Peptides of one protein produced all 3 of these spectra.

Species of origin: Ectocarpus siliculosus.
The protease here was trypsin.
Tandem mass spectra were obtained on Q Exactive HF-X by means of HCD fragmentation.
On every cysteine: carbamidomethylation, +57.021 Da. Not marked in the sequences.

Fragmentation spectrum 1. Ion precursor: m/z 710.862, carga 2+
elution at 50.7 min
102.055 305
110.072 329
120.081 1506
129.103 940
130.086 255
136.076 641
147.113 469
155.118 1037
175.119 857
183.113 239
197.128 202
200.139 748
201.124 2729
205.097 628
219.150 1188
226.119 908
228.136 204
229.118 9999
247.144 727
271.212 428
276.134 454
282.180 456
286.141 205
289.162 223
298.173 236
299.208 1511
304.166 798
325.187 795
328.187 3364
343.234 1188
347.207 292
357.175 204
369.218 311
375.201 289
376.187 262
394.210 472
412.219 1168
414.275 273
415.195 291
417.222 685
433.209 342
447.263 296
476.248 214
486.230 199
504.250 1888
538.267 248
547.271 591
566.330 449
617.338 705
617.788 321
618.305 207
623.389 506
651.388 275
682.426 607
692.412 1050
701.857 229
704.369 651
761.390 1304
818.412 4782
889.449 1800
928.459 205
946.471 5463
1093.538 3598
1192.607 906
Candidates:
1) VEVFGAGGSISGANR	99%
Marked peaks: [(175.119, "y1"), (289.162, "y2"), (417.222, "y4"), (504.250, "y5"), (617.338, "y6"), (704.369, "y7"), (761.390, "y8"), (818.412, "y9"), (889.449, "y10"), (946.471, "y11"), (1093.538, "y12"), (547.271, "y12^2+"), (1192.607, "y13"), (229.118, "b2"), (328.187, "b3"), (928.459, "y11-18"), (538.267, "y12-18^2+"), (201.124, "a2"), (701.857, "parent-18^2+"), (205.097, "internal-FG"), (219.150, "internal-VF-28"), (247.144, "internal-VF"), (276.134, "internal-FGA"), (304.166, "internal-VFG"), (375.201, "internal-VFGA"), (376.187, "internal-EVF"), (433.209, "internal-EVFG"), (102.055, "immonium E"), (120.081, "immonium F")]

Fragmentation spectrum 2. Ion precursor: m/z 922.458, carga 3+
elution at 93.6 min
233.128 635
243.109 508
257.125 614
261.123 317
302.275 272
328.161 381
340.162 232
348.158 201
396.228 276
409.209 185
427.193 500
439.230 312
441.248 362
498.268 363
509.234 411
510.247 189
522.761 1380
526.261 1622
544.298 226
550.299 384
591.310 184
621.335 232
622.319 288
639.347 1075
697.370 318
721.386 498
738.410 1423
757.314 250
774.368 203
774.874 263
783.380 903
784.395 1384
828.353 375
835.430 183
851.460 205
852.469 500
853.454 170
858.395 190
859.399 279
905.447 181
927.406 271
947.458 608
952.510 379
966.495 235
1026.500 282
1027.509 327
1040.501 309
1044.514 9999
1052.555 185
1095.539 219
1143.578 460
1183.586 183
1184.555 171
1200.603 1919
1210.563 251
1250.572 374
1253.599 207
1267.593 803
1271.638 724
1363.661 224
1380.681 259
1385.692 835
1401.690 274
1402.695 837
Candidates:
1) SPQNVLVNNEDGLNAGVPYSFFLDR	99%
Marked peaks: [(550.299, "y4"), (697.370, "y5"), (784.395, "y6"), (947.458, "y7"), (1044.514, "y8"), (522.761, "y8^2+"), (1143.578, "y9"), (1200.603, "y10"), (1271.638, "y11"), (1385.692, "y12"), (427.193, "b4"), (526.261, "b5"), (639.347, "b6"), (738.410, "b7"), (852.469, "b8"), (966.495, "b9"), (1095.539, "b10"), (1210.563, "b11"), (1267.593, "b12"), (1380.681, "b13"), (1026.500, "y8-18"), (1183.586, "y10-17"), (509.234, "b5-17"), (621.335, "b6-18"), (622.319, "b6-17"), (721.386, "b7-17"), (835.430, "b8-17"), (1250.572, "b12-17"), (1363.661, "b13-17"), (498.268, "a5"), (233.128, "internal-PY-28"), (243.109, "internal-QN"), (261.123, "internal-PY"), (328.161, "internal-VNN"), (340.162, "internal-PQN"), (439.230, "internal-PQNV"), (441.248, "internal-LVNN"), (1027.509, "y8-18 M+1")]

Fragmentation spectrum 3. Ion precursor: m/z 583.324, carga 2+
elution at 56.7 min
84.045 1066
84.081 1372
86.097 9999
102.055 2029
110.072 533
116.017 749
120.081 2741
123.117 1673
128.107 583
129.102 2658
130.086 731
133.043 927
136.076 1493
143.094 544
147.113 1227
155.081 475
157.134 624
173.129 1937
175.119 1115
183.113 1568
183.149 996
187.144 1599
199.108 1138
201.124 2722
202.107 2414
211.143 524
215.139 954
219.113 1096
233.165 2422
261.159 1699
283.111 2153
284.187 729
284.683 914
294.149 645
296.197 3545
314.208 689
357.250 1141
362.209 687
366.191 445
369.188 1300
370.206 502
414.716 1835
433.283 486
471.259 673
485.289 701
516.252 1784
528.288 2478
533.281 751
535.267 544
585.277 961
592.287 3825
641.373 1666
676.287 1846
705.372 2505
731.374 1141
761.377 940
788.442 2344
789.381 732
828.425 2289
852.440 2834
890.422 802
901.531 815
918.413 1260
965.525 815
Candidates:
1) VTIFIGM(ox)AAAR	99%
Marked peaks: [(175.119, "y1"), (535.267, "y5"), (592.287, "y6"), (705.372, "y7"), (852.440, "y8"), (965.525, "y9"), (201.124, "b2"), (314.208, "b3"), (528.288, "y6-64"), (641.373, "y7-64"), (788.442, "y8-64"), (901.531, "y9-64"), (183.113, "b2-18"), (296.197, "b3-18"), (173.129, "a2"), (362.209, "internal-TIF"), (86.097, "immonium L/I"), (120.081, "immonium F")]

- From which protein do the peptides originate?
  Inositol 2-dehydrogenase (Esi_0249_0030, D7FTB5).

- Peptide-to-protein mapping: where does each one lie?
  VEVFGAGGSISGANR (290-304), SPQNVLVNNEDGLNAGVPYSFFLDR (305-329), VTIFIGMAAAR (362-372).

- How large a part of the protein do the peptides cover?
  51 of the 391 residues, or 13%.